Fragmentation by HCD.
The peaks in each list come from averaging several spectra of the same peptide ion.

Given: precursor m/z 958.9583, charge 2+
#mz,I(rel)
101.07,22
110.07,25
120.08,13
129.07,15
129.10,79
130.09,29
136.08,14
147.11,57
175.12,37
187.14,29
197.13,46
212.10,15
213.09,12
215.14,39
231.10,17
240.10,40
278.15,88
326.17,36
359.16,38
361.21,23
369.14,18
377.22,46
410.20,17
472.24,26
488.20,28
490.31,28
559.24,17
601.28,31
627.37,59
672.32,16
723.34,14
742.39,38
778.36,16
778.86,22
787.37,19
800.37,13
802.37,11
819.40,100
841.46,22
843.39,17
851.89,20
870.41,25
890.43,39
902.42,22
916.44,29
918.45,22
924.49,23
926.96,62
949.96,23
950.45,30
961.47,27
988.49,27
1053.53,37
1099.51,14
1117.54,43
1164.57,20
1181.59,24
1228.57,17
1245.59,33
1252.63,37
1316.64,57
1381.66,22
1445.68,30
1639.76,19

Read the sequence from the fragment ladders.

At charge 2+, a precursor m/z of 958.9583 gives a neutral mass of 1915.902 Da.

y series | from C-terminus | start H2O + H+ (19.018):
y1 147.11: +128.09 = K
y2 278.15: +131.04 = M
y3 377.22: +99.07 = V
y4 490.31: +113.09 = L/I
y5 627.37: +137.06 = H
y6 742.39: +115.02 = D
y7 841.46: +99.07 = V
y8 988.49: +147.03 = M(+15.99)
y9 1117.54: +129.05 = E
y10 1245.59: +128.05 = Q
y11 1316.64: +71.05 = A
y12 1445.68: +129.04 = E
Taking the last y ion from MH+ leaves 471.23 = an unread stretch

b series, reading in from the N-terminus, initial value a proton (1.007):
b2 215.14: +214.13 = maybe L/I + T; order not shown
b4 472.24: +257.10 = maybe A + W, or E + Q; order not shown
b5 601.28: +129.04 = E
b6 672.32: +71.04 = A
b7 800.37: +128.05 = Q
b? 1639.76: +839.39 = an unread stretch
Remaining mass between the last b ion and MH+ - H2O: 259.14 = maybe K + M; order not shown

The steps fix <gap 214.13><gap 257.10>EAQEM(+15.99)VDHLVMK, where a mass stands for residues that they leave open. Leu and Ile weigh the same, so both are written L.

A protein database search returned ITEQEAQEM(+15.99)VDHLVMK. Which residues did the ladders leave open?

214.13 = IT (calculated 214.132)
257.10 = EQ (calculated 257.101)
Total: 1915.902 Da calculated, 1915.902 Da from the precursor.

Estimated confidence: almost certain
Fragment matches: 101.07 is immonium Q, 110.07 is immonium H, 129.10 is y1-H2O, 130.09 is y1-NH3, 147.11 is y1, 187.14 is a2, 197.13 is b2-H2O, 213.09 is internal TE-H2O, 215.14 is b2, 231.10 is internal TE, 278.15 is y2, 326.17 is b3-H2O, 359.16 is internal TEQ, 377.22 is y3, 472.24 is b4, 488.20 is internal TEQE, 490.31 is y4, 601.28 is b5, 627.37 is y5, 672.32 is b6, 723.34 is y12²⁺, 742.39 is y6, 778.36 is y13-H2O²⁺, 778.86 is y13-NH3²⁺, 787.37 is y13²⁺, 800.37 is b7, 841.46 is y7, 843.39 is y14-NH3²⁺, 851.89 is y14²⁺, 870.41 is y15-CH4SO²⁺, 902.42 is y15²⁺, 924.49 is y8-CH4SO, 926.96 is precursor-CH4SO²⁺, 949.96 is precursor-H2O²⁺, 950.45 is precursor-NH3²⁺, 988.49 is y8, 1053.53 is y9-CH4SO, 1099.51 is y9-H2O, 1117.54 is y9, 1181.59 is y10-CH4SO, 1228.57 is y10-NH3, 1245.59 is y10, 1252.63 is y11-CH4SO, 1316.64 is y11, 1381.66 is y12-CH4SO, 1445.68 is y12, 1639.76 is b14